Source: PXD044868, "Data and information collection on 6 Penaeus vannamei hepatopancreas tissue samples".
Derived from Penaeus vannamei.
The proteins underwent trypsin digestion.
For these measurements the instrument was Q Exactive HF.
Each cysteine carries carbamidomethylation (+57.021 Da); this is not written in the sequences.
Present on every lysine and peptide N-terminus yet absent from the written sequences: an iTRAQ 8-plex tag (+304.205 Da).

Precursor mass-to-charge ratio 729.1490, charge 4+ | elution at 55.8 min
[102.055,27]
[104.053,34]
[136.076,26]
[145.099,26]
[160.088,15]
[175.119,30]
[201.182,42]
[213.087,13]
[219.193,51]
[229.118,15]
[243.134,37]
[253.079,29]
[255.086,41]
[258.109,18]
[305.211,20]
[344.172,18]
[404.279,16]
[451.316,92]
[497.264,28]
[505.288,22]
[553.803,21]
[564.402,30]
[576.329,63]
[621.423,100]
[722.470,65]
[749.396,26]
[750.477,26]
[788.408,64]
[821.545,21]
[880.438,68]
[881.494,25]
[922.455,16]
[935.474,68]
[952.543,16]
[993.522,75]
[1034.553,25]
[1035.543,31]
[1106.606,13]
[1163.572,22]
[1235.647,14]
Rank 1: AEAPDFVEMSVEQEILVTGIK (99%)
PTMs: only the fixed ones | Chemical formula: C116[13C]14H213N29[15N]2O41S | Precursor mass error: +0.1 ppm | Explained intensity: 53% | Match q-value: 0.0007 | Observed mass: 2912.567 Da | Peptide ends: one end was not made by the enzyme
Peak annotations: 451.316 -> y1; 564.402 -> y2; 621.423 -> y3; 722.470 -> y4; 821.545 -> y5; 505.288 -> b2; 576.329 -> b3; 788.408 -> b5; 935.474 -> b6; 1034.553 -> b7; 1163.572 -> b8; 213.087 -> internal PD; 229.118 -> internal VE; 243.134 -> internal EI; 258.109 -> internal EQ; 102.055 -> immonium E; 104.053 -> immonium M; 305.211 -> tag ion